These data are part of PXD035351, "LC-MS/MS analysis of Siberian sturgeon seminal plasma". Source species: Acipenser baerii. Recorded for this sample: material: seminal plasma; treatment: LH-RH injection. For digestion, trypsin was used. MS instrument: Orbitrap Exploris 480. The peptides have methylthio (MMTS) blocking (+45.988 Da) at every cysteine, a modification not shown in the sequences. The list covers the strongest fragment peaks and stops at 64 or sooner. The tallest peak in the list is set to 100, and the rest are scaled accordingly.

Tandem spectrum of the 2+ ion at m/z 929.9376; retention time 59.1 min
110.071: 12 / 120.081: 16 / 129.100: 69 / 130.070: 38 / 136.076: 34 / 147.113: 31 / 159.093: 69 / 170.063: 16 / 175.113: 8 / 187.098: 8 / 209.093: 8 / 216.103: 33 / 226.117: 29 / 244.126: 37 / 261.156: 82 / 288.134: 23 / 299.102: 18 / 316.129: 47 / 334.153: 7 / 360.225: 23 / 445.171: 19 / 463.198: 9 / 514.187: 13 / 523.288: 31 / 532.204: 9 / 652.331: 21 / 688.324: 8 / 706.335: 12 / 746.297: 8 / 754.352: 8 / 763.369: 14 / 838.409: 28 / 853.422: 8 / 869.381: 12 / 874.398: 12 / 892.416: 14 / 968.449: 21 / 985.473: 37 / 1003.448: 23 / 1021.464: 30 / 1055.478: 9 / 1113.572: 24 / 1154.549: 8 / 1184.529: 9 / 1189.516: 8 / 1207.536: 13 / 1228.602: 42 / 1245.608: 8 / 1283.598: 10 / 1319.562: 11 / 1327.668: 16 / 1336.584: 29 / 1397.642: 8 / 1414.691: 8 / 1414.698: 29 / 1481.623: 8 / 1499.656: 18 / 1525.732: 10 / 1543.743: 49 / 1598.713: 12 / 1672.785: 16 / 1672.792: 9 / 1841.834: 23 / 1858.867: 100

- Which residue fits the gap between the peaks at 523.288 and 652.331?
  The interval measures 129.043 and matches glutamate (E), residue mass 129.043.

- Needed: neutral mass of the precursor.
  Result 1857.861 Da; calc: (m/z − 1.00728) × 2.

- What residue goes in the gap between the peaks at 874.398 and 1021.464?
  The step is 147.066; phenylalanine (F) has residue mass 147.068 and matches it.

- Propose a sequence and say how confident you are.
  WEESVDKFWEYVNK (confident)

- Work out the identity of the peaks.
  imm. F 120.081, imm. Y 136.076, y(1) 147.113, imm. W 159.093, y(2)-NH3 244.126, y(2) 261.156, a(2) 288.134, b(2) 316.129, FW internal 334.153, y(3) 360.225, b(3) 445.171, FWE internal 463.198, b(4)-H2O 514.187, y(4) 523.288, b(4) 532.204, y(5) 652.331, b(6) 746.297, y(12)-H2O²⁺ 763.369, y(6) 838.409, b(7) 874.398, y(7)-NH3 968.449, y(7) 985.473, b(8)-H2O 1003.448, b(8) 1021.464, y(8) 1113.572, b(9) 1207.536, y(9) 1228.602, b(10)-NH3 1319.562, y(10) 1327.668, b(10) 1336.584, y(11) 1414.698, b(11) 1499.656, y(12)-H2O 1525.732, y(12) 1543.743, b(12) 1598.713, y(13) 1672.785, precursor 1858.867

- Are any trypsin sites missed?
  1, namely after K7.

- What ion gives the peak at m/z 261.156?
  At m/z 261.156 the ion is y(2), which denotes the last 2 residues (NK), charge 1+.

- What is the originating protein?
  Apolipoprotein Eb-like (apoeb, A0AAD8FRY3, Acipenser oxyrinchus), residues 28 to 41.